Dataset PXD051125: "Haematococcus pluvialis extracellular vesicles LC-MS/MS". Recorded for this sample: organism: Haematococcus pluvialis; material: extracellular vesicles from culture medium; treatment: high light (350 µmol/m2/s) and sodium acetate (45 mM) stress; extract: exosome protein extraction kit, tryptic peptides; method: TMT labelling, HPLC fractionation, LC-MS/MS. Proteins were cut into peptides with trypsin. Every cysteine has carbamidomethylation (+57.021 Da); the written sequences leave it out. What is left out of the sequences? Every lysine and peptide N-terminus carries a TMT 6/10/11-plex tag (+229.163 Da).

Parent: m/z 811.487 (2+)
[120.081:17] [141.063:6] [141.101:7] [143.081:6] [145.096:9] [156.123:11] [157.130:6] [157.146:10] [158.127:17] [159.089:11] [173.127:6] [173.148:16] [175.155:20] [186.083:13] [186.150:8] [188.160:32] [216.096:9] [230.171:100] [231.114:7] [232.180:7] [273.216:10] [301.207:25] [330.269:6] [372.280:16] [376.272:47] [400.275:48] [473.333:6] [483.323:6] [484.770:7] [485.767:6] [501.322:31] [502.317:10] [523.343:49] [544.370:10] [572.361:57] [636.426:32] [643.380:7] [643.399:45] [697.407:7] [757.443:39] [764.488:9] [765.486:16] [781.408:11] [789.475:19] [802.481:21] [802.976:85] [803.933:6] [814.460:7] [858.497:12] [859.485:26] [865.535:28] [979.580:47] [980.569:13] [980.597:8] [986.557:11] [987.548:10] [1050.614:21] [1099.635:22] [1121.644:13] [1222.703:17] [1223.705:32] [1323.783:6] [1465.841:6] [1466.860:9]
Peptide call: AVTAANTQIFK
Confidence: 0.99
PTMs: only the fixed ones
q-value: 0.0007
Protein match: Peptidylprolyl isomerase (HaLaN_25990, A0A699ZY82)
Precursor neutral mass: 1620.959 Da
Matched peaks: 230.171 whole tag; 802.976 p-NH3^2; 572.361 b4; 523.343 y2; 400.275 b2; 979.580 y6; 376.272 y1; 643.399 b5; 757.443 b6; 636.426 y3; 501.322 b3; 865.535 y5; 301.207 b1; 1099.635 b9; 1050.614 y7; 802.481 p-H2O^2; 1222.703 y9; 120.081 imm(F); 372.280 a2; 1121.644 y8; 858.497 b7; 986.557 b8; 273.216 a1; 544.370 a4; 764.488 y4; 216.096 int(NT); 473.333 a3; 143.081 int(AA)